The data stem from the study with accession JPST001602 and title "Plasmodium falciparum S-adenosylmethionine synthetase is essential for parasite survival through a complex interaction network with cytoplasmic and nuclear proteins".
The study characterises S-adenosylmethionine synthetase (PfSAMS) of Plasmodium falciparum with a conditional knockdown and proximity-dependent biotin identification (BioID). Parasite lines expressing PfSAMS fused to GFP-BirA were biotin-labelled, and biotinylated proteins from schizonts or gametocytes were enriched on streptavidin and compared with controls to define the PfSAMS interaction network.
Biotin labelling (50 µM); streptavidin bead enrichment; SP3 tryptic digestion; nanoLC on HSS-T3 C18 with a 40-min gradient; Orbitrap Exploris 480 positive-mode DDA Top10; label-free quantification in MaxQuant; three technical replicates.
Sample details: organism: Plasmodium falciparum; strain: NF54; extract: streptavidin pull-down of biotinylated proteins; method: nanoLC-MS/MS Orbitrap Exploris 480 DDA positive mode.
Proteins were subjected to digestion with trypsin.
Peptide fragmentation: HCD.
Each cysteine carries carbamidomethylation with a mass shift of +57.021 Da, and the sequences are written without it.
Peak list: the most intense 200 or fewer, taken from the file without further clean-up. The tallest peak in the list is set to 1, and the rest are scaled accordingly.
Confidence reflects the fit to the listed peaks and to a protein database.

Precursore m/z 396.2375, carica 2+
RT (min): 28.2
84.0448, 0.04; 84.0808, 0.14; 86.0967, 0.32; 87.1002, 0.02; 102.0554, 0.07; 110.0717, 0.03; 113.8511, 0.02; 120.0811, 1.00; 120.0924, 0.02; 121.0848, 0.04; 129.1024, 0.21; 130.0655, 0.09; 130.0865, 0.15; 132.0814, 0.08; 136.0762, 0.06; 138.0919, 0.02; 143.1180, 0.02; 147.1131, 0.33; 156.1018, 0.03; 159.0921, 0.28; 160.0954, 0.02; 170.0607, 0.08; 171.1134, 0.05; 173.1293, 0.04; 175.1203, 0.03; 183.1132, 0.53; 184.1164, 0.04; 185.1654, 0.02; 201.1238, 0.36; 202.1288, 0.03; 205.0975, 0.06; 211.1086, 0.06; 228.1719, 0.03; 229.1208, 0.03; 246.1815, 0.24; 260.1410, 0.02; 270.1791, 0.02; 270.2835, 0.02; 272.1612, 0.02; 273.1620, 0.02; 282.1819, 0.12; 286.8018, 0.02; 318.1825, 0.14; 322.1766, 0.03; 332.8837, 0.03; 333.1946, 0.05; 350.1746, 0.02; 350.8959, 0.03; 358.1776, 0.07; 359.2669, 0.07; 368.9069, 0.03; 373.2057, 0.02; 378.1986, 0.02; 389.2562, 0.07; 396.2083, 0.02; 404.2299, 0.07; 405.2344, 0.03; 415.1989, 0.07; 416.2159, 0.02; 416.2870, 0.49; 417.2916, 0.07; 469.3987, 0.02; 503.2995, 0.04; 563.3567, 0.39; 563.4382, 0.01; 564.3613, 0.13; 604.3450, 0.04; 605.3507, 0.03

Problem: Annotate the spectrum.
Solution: 147.1131 is y1 | 246.1815 is y2 | 359.2669 is y3 | 416.2870 is y4 | 563.3567 is y5 | 282.1819 is y5++ | 229.1208 is b2 | 129.1024 is y1-H2O | 130.0865 is y1-NH3 | 228.1719 is y2-H2O | 211.1086 is b2-H2O | 358.1776 is b3-H2O | 415.1989 is b4-H2O | 102.0554 is a1 | 201.1238 is a2 | 143.1180 is internal GL-CO | 171.1134 is internal GL | 205.0975 is internal FG | 318.1825 is internal FGL | 84.0448 is Imm-E-H2O | 84.0808 is Imm-K-NH3 | 86.0967 is Imm-L/I | 120.0811 is Imm-F | 87.1002 is Imm-L/I isotope | 121.0848 is Imm-F isotope | 202.1288 is a2 isotope | 417.2916 is y4 isotope | 564.3613 is y5 isotope

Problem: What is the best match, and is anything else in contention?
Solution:
  EVFGLVK - 0.95